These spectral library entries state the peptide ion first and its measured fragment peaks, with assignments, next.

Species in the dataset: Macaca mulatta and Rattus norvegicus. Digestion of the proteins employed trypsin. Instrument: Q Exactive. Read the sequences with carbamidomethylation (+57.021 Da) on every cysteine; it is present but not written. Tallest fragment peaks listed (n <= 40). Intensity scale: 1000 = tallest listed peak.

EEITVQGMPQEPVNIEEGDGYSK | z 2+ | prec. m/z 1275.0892
226.118(44) "PQ internal"
234.144(40) "y2"
259.090(142) "b2"
355.160(134) "PQE internal"
372.175(89) "b3"
437.201(206) "y4-NH3"
441.195(104)
454.229(113) "y4"
455.213(225) "b4-H2O"
473.218(66) "b4"
536.271(93)
551.285(37)
554.279(145) "b5-H2O"
572.291(38) "b5"
592.297(49)
626.273(164) "y6"
682.337(47) "b6-H2O"
739.363(137) "b7-H2O"
755.322(151) "y7"
778.408(96)
884.359(123) "y8"
997.442(83) "y9"
1111.487(113) "y10"
1112.491(116) "y10 isotope"
1208.551(38)
1209.539(40)
1276.734(85)
1290.612(42)
1307.609(343) "y12"
1308.609(353) "y12 isotope"
1437.660(88)
1644.737(86) "y15-NH3"
1645.762(35)
1661.765(479) "y15"
1662.764(1000)
1793.809(41)
1849.799(43) "y17"
1850.816(233)
1852.854(37)
1961.850(96)
Posterior probability: 99%